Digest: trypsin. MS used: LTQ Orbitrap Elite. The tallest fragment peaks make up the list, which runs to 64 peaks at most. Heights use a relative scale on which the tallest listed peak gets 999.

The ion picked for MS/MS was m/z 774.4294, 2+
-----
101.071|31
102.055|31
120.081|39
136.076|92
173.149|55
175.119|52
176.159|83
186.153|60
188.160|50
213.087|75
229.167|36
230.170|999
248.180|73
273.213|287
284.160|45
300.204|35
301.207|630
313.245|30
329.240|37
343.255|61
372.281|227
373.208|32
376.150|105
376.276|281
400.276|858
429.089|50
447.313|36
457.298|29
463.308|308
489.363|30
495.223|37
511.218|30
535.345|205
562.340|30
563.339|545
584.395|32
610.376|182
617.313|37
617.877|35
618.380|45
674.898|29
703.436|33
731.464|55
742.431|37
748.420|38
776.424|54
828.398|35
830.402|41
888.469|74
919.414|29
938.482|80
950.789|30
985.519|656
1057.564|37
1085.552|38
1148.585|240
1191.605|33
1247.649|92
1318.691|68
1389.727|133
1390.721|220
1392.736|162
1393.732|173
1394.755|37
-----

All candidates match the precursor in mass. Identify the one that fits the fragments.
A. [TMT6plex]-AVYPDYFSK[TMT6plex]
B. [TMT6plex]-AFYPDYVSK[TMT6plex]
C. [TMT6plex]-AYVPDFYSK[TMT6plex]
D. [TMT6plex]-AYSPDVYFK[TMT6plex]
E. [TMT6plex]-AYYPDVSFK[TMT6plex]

[TMT6plex]-AVYPDYFSK[TMT6plex], choice A.

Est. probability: 99%
Fragment matches:
120.081 immonium F
136.076 immonium Y
213.087 PD internal
230.170 intact tag
273.213 a1
301.207 b1
372.281 a2
376.150 YPD internal
376.276 y1
400.276 b2
463.308 y2
535.345 a3
563.339 b3
610.376 y3
888.469 y5
938.482 b6
985.519 y6
1085.552 b7
1148.585 y7
1247.649 y8